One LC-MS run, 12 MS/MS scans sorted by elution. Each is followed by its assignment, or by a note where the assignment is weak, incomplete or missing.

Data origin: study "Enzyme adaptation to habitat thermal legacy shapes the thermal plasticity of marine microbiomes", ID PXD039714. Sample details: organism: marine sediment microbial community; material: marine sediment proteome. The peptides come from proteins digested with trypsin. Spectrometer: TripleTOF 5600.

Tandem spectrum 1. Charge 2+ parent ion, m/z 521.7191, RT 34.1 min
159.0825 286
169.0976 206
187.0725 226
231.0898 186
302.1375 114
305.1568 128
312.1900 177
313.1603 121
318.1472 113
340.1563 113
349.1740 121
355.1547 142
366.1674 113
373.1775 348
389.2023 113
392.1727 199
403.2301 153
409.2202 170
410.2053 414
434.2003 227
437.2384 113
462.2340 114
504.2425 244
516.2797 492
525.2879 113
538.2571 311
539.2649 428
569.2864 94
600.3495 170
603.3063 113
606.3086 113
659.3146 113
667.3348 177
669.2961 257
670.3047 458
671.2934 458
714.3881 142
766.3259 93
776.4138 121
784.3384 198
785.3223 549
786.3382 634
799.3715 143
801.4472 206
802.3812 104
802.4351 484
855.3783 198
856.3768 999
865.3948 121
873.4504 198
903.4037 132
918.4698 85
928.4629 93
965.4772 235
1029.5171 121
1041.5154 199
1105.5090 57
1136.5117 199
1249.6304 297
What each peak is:
409.2202,y_3
670.3047,y_5
785.3223,y_6
856.3768,y_7
187.0725,b_2
Suggested sequence: DAADM(+15.99)NYAR
How sure: about even
Lower-ranked matches: DAADMEYAR isolated at M+1 (less likely)
The fragments do not clearly separate these candidates.

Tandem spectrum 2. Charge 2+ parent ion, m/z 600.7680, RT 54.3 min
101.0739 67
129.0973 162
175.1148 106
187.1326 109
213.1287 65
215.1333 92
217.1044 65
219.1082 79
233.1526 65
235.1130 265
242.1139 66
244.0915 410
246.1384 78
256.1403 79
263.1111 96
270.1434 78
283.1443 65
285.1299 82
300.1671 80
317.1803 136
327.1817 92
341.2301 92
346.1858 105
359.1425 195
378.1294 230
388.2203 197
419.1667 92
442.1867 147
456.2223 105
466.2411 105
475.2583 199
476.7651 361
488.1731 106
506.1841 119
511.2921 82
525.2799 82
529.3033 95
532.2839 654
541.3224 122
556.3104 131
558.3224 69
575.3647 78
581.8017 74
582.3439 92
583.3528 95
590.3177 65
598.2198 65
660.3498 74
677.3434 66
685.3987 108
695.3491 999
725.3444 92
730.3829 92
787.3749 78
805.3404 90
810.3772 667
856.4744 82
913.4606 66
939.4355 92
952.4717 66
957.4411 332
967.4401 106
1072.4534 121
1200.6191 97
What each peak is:
475.2583,y_5
532.2839,y_6
695.3491,y_7
810.3772,y_8
957.4411,y_9
1072.4534,y_10
244.0915,b_3
506.1841,b_5
300.1671,y_3-NH3
677.3434,y_7-H2O
939.4355,y_9-H2O
488.1731,b_5-H2O
378.1294,internal DFD
Suggested sequence: GADFDYGSAAAR
How sure: highly likely
Lower-ranked matches: -

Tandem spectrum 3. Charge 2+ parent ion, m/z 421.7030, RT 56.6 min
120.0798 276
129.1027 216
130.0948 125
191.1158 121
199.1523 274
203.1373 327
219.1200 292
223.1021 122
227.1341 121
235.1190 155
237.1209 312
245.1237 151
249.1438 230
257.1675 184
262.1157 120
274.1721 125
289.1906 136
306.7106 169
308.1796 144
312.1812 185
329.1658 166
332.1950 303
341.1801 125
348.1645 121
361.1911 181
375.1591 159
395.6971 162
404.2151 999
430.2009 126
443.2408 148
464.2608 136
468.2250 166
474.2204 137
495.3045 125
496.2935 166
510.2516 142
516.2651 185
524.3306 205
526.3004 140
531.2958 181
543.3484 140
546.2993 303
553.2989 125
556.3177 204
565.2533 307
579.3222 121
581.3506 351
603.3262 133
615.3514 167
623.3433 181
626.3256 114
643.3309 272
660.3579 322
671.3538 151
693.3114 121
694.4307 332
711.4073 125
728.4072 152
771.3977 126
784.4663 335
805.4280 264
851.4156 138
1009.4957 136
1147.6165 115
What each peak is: none
Suggested sequence: no reliable match

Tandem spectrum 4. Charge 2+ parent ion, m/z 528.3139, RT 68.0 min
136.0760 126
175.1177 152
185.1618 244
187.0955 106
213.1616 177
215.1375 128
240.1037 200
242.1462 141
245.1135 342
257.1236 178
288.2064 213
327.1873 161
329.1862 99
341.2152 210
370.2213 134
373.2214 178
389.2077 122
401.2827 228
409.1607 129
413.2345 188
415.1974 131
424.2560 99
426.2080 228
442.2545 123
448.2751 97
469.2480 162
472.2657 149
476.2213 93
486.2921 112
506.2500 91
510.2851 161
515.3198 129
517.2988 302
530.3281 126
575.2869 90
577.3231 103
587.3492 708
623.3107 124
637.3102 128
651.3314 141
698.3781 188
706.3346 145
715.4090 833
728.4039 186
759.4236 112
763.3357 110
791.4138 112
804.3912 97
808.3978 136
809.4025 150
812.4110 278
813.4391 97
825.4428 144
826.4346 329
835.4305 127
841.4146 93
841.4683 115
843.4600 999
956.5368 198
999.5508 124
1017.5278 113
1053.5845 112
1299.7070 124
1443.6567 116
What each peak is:
175.1177,y_1
288.2064,y_2
401.2827,y_3
530.3281,y_4
587.3492,y_5
715.4090,y_6
843.4600,y_7
956.5368,y_8
213.1616,b_2
341.2152,b_3
698.3781,y_6-NH3
825.4428,y_7-H2O
826.4346,y_7-NH3
413.2345,y_7-H2O++
185.1618,a_2
257.1236,internal QQ
Suggested sequence: VLQQGELIR
How sure: almost certain
Lower-ranked matches: -

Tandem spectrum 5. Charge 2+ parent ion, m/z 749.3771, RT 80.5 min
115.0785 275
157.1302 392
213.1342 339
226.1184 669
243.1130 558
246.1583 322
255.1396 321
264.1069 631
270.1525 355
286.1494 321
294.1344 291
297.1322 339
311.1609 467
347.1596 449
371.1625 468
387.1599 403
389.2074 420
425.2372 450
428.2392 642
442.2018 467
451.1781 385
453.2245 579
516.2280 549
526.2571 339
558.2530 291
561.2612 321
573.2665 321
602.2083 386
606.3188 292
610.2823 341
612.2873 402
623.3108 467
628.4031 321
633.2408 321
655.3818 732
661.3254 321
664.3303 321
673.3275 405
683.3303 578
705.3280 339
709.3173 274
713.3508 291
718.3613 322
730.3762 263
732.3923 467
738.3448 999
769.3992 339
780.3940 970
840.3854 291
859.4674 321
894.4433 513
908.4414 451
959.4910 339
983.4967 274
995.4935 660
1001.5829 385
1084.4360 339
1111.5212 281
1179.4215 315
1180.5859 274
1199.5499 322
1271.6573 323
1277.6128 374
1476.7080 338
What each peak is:
612.2873,y_5
683.3303,y_6
780.3940,y_7
894.4433,y_8
995.4935,y_9
1199.5499,y_11
718.3613,b_7
705.3280,y_13-NH3++
Suggested sequence: ALNGFTNPATNSYK
How sure: more likely than not
Lower-ranked matches: -

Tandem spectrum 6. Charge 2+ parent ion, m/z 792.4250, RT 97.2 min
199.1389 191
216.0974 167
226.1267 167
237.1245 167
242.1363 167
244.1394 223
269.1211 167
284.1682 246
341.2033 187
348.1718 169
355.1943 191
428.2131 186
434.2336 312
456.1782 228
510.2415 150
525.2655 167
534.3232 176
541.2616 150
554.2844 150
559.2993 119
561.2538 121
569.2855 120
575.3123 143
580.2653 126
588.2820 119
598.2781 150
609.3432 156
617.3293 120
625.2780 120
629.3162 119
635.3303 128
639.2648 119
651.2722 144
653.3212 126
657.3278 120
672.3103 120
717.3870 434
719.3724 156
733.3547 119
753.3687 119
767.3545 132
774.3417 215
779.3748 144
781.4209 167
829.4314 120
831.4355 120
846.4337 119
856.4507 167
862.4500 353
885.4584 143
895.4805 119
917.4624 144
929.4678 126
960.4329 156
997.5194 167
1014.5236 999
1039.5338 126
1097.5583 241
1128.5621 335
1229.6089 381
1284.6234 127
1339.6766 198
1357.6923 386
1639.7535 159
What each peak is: none
Suggested sequence: no confident match

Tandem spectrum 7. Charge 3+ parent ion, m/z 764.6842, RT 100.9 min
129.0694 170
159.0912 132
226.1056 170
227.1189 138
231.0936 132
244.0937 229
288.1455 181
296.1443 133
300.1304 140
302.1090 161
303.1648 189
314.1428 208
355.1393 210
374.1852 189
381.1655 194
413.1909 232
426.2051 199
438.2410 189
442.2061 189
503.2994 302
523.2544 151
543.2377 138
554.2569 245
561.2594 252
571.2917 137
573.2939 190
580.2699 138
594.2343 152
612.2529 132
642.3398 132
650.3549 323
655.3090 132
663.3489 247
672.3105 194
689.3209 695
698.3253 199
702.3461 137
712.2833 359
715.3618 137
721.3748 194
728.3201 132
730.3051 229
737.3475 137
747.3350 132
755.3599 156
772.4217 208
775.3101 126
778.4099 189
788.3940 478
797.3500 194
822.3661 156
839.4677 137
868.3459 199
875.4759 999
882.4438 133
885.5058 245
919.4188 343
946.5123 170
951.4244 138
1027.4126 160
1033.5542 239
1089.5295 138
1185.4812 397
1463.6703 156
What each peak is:
503.2994,y_4
650.3549,y_5
778.4099,y_6
875.4759,y_7
438.2410,y_7++
946.5123,y_8
1033.5542,y_9
1463.6703,y_13
730.3051,b_6
573.2939,y_10-NH3++
712.2833,b_6-H2O
231.0936,a_2
Suggested sequence: (+42.01)-TDQQNTVADDESAPQFSLQR
How sure: highly likely
Lower-ranked matches: -

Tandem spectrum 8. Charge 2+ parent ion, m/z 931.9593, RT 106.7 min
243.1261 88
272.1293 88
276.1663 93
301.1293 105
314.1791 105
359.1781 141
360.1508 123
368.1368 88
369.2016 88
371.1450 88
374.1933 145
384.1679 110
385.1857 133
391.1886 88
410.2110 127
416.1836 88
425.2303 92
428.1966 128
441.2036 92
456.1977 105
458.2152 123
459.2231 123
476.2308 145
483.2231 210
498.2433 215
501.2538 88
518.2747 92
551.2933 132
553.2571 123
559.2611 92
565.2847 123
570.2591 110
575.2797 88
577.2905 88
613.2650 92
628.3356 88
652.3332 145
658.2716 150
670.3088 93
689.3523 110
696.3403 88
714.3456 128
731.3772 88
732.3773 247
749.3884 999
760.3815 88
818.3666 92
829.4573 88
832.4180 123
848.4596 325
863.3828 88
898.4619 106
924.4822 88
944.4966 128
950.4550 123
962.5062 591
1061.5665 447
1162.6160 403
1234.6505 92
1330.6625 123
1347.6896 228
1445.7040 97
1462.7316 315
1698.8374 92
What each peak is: none
Suggested sequence: none found

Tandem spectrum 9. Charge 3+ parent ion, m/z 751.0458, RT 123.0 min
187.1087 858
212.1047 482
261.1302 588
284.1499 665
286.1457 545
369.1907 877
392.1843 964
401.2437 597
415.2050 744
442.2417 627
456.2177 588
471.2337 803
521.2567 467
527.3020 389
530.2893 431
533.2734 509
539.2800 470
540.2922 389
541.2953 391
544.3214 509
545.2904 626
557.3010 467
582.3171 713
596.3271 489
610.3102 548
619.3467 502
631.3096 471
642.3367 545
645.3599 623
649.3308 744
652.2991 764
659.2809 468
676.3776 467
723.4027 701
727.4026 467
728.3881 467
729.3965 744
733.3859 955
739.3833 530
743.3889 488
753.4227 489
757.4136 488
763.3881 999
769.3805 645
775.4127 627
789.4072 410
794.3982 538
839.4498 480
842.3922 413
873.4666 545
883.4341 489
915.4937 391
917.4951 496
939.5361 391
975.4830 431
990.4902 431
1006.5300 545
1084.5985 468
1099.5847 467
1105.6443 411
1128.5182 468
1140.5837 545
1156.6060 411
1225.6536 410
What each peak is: none
Suggested sequence: unassigned

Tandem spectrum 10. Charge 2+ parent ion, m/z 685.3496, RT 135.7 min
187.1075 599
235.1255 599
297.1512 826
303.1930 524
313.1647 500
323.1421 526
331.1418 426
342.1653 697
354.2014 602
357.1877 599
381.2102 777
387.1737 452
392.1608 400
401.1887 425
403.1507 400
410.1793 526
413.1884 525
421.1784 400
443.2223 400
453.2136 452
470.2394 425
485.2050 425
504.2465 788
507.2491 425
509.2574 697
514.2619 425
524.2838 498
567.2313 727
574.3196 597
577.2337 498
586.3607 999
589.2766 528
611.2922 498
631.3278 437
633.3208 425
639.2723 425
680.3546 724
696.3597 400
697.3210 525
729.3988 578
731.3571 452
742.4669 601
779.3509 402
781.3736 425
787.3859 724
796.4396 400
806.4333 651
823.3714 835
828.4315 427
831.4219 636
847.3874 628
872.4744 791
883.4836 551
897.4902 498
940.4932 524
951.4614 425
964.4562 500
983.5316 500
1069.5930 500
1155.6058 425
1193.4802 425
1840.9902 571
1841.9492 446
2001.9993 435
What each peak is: none
Suggested sequence: no reliable match

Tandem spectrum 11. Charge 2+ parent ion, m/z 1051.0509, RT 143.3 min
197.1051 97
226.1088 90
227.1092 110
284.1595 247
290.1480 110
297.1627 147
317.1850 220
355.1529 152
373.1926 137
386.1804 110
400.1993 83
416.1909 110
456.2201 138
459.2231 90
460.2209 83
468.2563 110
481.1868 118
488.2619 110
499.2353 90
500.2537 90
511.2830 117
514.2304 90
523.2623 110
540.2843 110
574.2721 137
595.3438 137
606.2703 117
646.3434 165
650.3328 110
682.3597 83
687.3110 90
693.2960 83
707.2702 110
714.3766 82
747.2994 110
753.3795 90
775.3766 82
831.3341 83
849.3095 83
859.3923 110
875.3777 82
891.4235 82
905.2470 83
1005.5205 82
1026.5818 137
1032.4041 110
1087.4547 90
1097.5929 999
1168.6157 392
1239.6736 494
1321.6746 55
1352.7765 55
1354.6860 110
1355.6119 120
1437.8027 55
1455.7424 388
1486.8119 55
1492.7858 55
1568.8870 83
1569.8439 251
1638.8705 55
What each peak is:
317.1850,y_3
1097.5929,y_10
1168.6157,y_11
1239.6736,y_12
1354.6860,y_13
1455.7424,y_14
290.1480,b_3
646.3434,b_6
540.2843,y_10-H2O++
Suggested sequence: AFADKLTDAAPLIEAQEAAR
How sure: highly likely
Lower-ranked matches: -

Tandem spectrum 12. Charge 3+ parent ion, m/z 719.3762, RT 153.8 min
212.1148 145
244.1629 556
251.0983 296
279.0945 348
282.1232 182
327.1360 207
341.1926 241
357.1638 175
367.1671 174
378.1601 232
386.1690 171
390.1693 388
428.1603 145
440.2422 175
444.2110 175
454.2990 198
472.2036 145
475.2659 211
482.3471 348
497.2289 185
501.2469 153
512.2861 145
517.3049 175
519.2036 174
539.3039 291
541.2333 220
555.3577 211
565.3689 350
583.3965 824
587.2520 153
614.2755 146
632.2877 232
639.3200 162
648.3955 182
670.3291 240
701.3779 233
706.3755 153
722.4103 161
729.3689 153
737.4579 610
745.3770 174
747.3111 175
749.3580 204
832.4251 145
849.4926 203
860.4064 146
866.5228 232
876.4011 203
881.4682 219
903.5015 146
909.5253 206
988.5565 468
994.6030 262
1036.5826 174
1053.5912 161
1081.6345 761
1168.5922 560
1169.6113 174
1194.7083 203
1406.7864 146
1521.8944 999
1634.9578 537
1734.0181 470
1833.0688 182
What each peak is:
244.1629,y_2
482.3471,b_4
583.3965,b_5
909.5253,b_8
1168.5922,b_11
475.2659,b_9-NH3++
Suggested sequence: RLVITPNDGSDPYEELIPK
How sure: more likely than not
Lower-ranked matches: -